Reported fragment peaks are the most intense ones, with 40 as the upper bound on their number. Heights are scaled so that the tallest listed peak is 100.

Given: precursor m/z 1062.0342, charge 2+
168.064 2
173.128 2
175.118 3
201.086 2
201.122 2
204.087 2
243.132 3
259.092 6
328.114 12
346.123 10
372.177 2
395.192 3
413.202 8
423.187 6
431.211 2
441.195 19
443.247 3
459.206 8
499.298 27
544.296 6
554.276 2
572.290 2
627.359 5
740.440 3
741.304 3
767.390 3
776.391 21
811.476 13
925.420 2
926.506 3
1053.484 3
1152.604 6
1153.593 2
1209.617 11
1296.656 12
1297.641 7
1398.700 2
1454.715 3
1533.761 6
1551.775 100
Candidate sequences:
1) EESLLPGTSGPEDALQPVQR	99%
Theoretical neutral mass: 2122.0542 Da
Precursor error: -0.2 ppm
Share of listed intensity explained: 86%
Backbone bonds with an ion: 14 of 19
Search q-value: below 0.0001
Order not shown by the fragments: G7-T8, P11-E12, P17-Q19
Fragment ions: [(175.118, "y1"), (499.298, "y4"), (627.359, "y5"), (740.440, "y6"), (811.476, "y7"), (926.506, "y8"), (1152.604, "y10"), (1209.617, "y11"), (1296.656, "y12"), (1454.715, "y14"), (1551.775, "y15"), (776.391, "y15^2"), (259.092, "b2"), (346.123, "b3"), (459.206, "b4"), (572.290, "b5"), (1533.761, "y15-H2O"), (767.390, "y15-H2O^2"), (328.114, "b3-H2O"), (441.195, "b4-H2O"), (554.276, "b5-H2O"), (431.211, "a4"), (544.296, "a5"), (173.128, "internal SL-CO"), (201.122, "internal SL"), (443.247, "internal ESLL")]

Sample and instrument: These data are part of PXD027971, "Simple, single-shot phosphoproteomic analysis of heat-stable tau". Organisms in this study: Macaca mulatta and Rattus norvegicus. Recorded for this sample: material: dorsolateral prefrontal cortex; time: 28.6 years of age; age group: aged; extract: heat-stable fraction, total lysate (unenriched). Cleavage enzyme: trypsin. What were the spectra measured on? Q Exactive.